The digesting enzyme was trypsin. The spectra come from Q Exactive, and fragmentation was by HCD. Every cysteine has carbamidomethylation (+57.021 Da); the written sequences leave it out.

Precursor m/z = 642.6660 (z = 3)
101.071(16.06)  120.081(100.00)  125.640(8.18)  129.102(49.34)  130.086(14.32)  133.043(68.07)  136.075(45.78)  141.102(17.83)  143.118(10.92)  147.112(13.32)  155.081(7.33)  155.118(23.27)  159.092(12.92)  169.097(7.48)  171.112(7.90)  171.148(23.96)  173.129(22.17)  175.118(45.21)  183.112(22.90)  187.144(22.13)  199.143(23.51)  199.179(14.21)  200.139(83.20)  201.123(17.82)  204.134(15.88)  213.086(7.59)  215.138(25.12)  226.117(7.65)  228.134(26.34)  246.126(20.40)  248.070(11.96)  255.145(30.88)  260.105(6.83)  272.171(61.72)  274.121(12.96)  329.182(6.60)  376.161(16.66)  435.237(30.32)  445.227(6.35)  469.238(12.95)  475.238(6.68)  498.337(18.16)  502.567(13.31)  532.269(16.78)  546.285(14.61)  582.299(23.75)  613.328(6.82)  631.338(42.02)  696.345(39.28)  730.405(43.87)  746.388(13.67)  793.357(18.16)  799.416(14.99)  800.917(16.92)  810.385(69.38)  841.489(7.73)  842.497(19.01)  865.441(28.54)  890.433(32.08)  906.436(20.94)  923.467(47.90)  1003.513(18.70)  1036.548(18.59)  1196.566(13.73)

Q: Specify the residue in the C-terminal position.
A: The residue is arginine (R).

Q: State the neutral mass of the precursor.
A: A neutral mass of 1924.976 Da follows from (m/z − 1.00728) × 3.

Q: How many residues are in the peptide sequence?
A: Peptide length = 17 residues.

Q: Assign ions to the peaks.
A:
175.118: y1+ +R
272.171: y2+ +P
435.237: y3+ +Y
582.299: y4+ +F
696.345: y5+ +N
810.385: y6+ +N
923.467: y7+ +L
1036.548: y8+ +L
1196.566: y9+ +C
532.269: b6+
631.338: b7+ +V
730.405: b8+ +V
890.433: b9+ +C
1003.513: b10+ +L
746.388: b14++
793.357: y6-NH3+
906.436: y7-NH3+
255.145: b3-H2O+
613.328: b7-H2O+
171.148: int VV-CO
199.143: int VV
200.139: int LN-CO
228.134: int LN
246.126: int CL-CO
260.105: int VC
274.121: int CL
376.161: int NNF
120.081: Imm-F
133.043: Imm-C(cam)
136.075: Imm-Y

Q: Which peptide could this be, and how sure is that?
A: KSGTASVVCLLNNFYPR (0.99)

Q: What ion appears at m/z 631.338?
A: m/z 631.338 is due to b7+, that is, the first 7 residues (KSGTASV), charge 1+.

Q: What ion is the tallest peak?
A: m/z 120.081 is labelled Imm-F, which refers to the immonium ion of phenylalanine.

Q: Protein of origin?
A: Immunoglobulin kappa constant (IGKC, P01834, Homo sapiens), residues 19 to 35; it is shared, with other genes numbering 1.